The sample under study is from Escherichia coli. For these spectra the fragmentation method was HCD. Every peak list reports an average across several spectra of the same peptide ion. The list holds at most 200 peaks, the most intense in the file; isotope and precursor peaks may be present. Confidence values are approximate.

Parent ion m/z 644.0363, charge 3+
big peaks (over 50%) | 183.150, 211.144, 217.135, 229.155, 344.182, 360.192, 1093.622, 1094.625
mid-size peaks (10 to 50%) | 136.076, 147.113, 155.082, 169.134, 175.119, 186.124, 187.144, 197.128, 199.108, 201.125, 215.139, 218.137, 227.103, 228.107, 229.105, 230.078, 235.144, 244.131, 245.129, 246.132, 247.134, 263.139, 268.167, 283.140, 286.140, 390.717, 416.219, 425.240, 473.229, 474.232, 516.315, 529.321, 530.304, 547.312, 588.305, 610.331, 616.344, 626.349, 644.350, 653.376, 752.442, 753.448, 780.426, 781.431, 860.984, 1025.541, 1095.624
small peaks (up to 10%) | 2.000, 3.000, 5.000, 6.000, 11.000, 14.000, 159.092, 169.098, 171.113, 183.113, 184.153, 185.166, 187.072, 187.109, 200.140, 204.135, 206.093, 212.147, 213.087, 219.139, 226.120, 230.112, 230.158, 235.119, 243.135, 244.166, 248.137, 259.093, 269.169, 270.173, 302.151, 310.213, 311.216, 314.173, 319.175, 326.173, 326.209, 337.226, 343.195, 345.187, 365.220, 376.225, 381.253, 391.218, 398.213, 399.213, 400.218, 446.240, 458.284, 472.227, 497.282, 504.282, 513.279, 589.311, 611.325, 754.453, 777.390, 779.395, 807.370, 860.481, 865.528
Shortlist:
1) PLVDINGKPMIVHVLER, 0.99
PTMs: none; Elemental formula: C87H148N24O23S; Calculated mass: 1929.0870 Da; Intensity explained: 25%; Backbone bonds with an ion: 9 of 16; Protein match: 3-deoxy-manno-octulosonate cytidylyltransferase (kdsB, P04951); Residues: 20-36
Peak annotations: 175.119: y(1); 516.315: y(4); 653.376: y(5); 752.442: y(6); 865.528: y(7); 1093.622: y(9); 547.312: y(9)++; 860.481: y(15)++; 211.144: b(2); 310.213: b(3); 425.240: b(4); 183.150: a(2); 184.153: a(2) isotope; 212.147: b(2) isotope; 311.216: b(3) isotope; 753.448: y(6) isotope; 754.453: y(6) 2nd isotope; 860.984: y(15)++ isotope; 1094.625: y(9) isotope; 1095.624: y(9) 2nd isotope